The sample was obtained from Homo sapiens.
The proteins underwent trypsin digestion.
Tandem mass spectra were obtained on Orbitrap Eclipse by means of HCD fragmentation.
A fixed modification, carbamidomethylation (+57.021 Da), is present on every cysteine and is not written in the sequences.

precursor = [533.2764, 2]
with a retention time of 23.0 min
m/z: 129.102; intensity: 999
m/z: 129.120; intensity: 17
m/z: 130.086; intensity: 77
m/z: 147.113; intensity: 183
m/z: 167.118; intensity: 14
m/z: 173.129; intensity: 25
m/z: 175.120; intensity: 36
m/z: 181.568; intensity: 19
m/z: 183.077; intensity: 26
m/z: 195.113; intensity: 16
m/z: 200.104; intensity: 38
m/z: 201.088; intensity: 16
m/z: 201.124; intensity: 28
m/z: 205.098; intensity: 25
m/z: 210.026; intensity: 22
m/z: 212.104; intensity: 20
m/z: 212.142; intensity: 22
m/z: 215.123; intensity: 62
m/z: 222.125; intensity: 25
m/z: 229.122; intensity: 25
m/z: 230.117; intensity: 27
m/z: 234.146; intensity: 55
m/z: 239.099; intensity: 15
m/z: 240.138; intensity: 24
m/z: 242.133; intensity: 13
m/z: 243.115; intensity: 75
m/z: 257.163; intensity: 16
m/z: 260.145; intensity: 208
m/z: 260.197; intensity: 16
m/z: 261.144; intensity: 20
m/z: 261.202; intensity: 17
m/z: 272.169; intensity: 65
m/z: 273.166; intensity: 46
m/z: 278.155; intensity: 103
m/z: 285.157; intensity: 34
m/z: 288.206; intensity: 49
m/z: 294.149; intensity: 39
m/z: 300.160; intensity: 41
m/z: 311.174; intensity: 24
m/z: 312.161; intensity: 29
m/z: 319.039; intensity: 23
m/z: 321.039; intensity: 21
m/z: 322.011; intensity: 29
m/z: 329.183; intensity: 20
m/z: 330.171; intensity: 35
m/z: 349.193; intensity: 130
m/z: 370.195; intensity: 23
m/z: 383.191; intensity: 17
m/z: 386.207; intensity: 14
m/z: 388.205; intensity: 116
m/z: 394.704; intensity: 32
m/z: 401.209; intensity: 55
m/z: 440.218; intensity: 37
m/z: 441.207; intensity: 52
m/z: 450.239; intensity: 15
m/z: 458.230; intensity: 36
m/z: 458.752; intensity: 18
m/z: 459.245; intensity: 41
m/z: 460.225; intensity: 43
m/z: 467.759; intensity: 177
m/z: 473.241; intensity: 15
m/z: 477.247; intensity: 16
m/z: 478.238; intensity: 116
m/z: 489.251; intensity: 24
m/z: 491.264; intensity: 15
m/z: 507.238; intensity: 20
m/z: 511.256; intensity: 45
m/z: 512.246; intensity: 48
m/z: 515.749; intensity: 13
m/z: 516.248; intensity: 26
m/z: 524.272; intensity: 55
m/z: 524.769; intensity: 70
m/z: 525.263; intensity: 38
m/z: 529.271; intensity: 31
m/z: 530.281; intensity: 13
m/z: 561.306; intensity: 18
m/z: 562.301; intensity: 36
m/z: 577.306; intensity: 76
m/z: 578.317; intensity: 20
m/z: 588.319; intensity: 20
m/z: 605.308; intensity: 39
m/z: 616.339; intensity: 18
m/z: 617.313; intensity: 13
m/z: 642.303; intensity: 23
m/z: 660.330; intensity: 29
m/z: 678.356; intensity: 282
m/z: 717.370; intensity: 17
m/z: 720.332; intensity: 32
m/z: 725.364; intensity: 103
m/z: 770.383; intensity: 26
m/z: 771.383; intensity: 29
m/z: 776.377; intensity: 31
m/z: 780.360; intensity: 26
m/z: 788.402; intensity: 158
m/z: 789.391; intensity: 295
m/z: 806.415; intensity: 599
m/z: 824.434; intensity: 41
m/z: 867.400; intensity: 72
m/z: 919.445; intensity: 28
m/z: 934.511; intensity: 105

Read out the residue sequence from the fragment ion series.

Since the precursor at m/z 533.2764 has charge 2+, its neutral mass is 1064.538 Da.

For the y series, read from the C-terminus and start from water plus a proton (19.018):
y1 147.113: +128.095 = K
y2 278.155: +131.042 = M
y3 349.193: +71.038 = A
y4 478.238: +129.045 = E
y5 577.306: +99.068 = V
y6 678.356: +101.050 = T
y7 806.415: +128.059 = Q
y8 934.511: +128.096 = K
Last y -> MH+ (whole peptide): 131.03 = M

In the b series, reading runs from the N-terminus and begins at a proton (1.007):
b2 260.145: +259.138 = tentatively K + M, order unknown
b3 388.205: +128.060 = Q
b4 489.251: +101.046 = T
b5 588.319: +99.068 = V
b6 717.370: +129.051 = E
b7 788.402: +71.032 = A
b8 919.445: +131.043 = M
How far from the last b ion to MH+ minus water? 128.09 = K

The peptide that matches is MKQTVEAMK, with a calculated mass of 1064.536 Da.

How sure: 0.99
Labelled peaks: 129.102: y1-H2O; 130.086: y1-NH3; 147.113: y1; 173.129: int(TV-CO); 183.077: int(EA-H2O); 201.088: int(EA); 201.124: int(TV); 212.104: int(QT-H2O); 229.122: int(VE); 230.117: int(QT); 242.133: b2-H2O; 243.115: b2-NH3; 257.163: int(KQ); 260.145: b2; 278.155: y2; 300.160: int(VEA); 311.174: int(QTV-H2O); 329.183: int(QTV); 330.171: int(TVE); 349.193: y3; 370.195: b3-H2O; 388.205: b3; 394.704: b7(2+); 401.209: int(TVEA); 458.230: int(QTVE); 458.752: y8-H2O(2+); 459.245: y8-NH3(2+); 460.225: b8(2+); 467.759: y8(2+); 478.238: y4; 489.251: b4; 524.272: precursor-H2O(2+); 524.769: precursor-NH3(2+); 577.306: y5; 588.319: b5; 678.356: y6; 717.370: b6; 771.383: b7-NH3; 788.402: b7; 789.391: y7-NH3; 806.415: y7; 919.445: b8; 934.511: y8